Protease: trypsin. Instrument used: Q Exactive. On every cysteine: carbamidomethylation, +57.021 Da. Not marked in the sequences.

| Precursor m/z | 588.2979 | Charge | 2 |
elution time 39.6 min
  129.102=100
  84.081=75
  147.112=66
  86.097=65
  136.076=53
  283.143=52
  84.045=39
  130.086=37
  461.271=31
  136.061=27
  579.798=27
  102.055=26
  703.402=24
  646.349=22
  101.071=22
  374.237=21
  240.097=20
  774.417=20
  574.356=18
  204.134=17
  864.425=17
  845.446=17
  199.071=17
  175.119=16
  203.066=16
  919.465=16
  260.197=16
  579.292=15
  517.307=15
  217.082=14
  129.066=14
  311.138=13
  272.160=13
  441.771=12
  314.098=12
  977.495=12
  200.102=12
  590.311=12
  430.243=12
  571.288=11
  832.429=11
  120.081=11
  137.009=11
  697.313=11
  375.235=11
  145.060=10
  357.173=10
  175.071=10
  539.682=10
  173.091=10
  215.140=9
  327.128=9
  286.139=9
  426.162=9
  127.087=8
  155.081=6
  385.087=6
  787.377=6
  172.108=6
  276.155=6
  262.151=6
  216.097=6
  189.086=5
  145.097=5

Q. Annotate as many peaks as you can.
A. y1 +K = 147.112, y3 +QV = 374.237, y4 +S = 461.271, y5 +Q[+0.9840] = 590.311, y6 +L = 703.402, y7 +E = 832.429, y8 +S = 919.465, y1-H2O = 129.102, y1-NH3 = 130.086, b2-NH3 = 240.097, b3-NH3 = 327.128, b6-H2O = 697.313, a1 = 101.071, prec-H2O++ = 579.292, Imm-E-H2O = 84.045, Imm-K-NH3 = 84.081, Imm-L/I = 86.097, Imm-E = 102.055

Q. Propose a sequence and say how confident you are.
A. QQSELQ[+0.9840]SQVK 99%